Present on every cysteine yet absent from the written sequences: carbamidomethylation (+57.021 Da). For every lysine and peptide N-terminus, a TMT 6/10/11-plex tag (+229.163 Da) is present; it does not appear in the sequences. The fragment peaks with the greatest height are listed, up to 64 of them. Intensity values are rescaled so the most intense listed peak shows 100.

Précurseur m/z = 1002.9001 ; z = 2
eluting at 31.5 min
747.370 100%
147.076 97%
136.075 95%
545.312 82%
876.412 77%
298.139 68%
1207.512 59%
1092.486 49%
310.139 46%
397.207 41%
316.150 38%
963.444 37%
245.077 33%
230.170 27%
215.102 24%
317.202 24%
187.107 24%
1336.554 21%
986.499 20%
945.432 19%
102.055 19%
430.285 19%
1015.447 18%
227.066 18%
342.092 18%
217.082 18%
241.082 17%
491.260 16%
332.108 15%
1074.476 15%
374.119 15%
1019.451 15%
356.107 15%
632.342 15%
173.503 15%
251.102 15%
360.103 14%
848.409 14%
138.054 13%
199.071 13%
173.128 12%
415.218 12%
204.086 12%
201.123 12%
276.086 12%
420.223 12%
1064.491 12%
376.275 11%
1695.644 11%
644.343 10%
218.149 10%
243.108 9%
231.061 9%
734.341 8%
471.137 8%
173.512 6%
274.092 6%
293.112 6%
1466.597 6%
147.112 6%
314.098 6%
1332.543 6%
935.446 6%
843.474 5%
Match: SLDSDESEDEEDDYQ
Confidence: 99%
Modified residues: only the fixed ones; Elemental formula: C77[13C]4H118N17[15N]O41; Precursor mass error: +2.5 ppm; Bond coverage: 12 of 14; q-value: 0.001; Species: Homo sapiens; Peptide ends: one end was not made by the enzyme; Order not fixed by the main ion series: E11-D13
Assigned peaks: y1 at 147.08, y2 at 310.14, b1 at 317.20, b2 at 430.29, b3 at 545.31, b4 at 632.34, b5 at 747.37, b6 at 876.41, b7 at 963.44, b8 at 1092.49, b9 at 1207.51, b10 at 1336.55, b13 at 1695.64, y2-NH3 at 293.11, b7-H2O at 945.43, b8-H2O at 1074.48, a7 at 935.45, a8 at 1064.49, internal ES-H2O at 199.07, internal ES at 217.08, internal DE-H2O at 227.07, internal DD at 231.06, internal DE at 245.08, internal LDS-H2O at 298.14, internal SDE-H2O at 314.10, internal LDS at 316.15, internal SDE at 332.11, internal EDD-H2O at 342.09, internal EDE-H2O at 356.11, internal EDD at 360.10, internal EDE at 374.12, immonium E at 102.06, immonium Y at 136.08, tag ion at 230.17

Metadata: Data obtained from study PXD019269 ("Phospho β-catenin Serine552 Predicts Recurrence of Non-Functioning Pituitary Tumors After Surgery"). The biological material was derived from Homo sapiens. Conditions of this sample: material: pituitary tumour tissue; clinical group: non-functioning pituitary tumour; extract: TiO2 phosphopeptide enrichment; tmt channels: non-invasive/non-recurrent (126), invasive (127, 129), recurrent (130); fraction: bRPLC fraction 12. Protease for the digest: trypsin. The instrument in this experiment was LTQ Orbitrap; ions were fragmented by HCD.